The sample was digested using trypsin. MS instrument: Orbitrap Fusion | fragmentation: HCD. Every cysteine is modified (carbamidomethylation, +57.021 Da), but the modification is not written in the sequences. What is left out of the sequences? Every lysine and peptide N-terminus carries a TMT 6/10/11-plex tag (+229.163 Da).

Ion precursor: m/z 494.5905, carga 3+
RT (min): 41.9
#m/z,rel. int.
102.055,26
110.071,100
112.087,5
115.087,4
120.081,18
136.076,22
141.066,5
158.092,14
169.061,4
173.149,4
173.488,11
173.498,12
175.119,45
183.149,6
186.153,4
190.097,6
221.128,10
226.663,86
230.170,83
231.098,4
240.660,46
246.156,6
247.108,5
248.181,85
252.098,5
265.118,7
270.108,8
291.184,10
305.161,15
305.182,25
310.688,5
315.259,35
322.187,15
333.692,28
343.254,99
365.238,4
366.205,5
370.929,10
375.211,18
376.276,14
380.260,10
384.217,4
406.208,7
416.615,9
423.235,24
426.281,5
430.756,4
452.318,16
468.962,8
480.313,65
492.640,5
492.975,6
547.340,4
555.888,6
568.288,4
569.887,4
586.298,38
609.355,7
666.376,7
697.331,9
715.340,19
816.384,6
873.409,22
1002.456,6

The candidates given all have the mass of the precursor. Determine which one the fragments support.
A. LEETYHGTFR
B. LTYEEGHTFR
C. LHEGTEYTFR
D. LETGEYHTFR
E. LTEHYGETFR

C. Matched b and y fragment ions: 4 for A, 4 for B, 16 for C, 4 for D and 4 for E.

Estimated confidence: 99%
Annotated peaks:
175.12  y1
322.19  y2
423.24  y3
586.30  y4
715.34  y5
816.38  y6
873.41  y7
1002.46  y8
343.25  b1
480.31  b2
240.66  b2^2
609.36  b3
305.18  b3^2
666.38  b4
333.69  b4^2
384.22  b5^2
158.09  y1-NH3
305.16  y2-NH3
406.21  y3-NH3
568.29  y4-H2O
697.33  y5-H2O
375.21  b5-H2O^2
315.26  a1
452.32  a2
231.10  int. TE
247.11  int. YT-H2O
265.12  int. YT
102.06  imm. E
110.07  imm. H
112.09  imm. R-NH3
120.08  imm. F
136.08  imm. Y
230.17  intact tag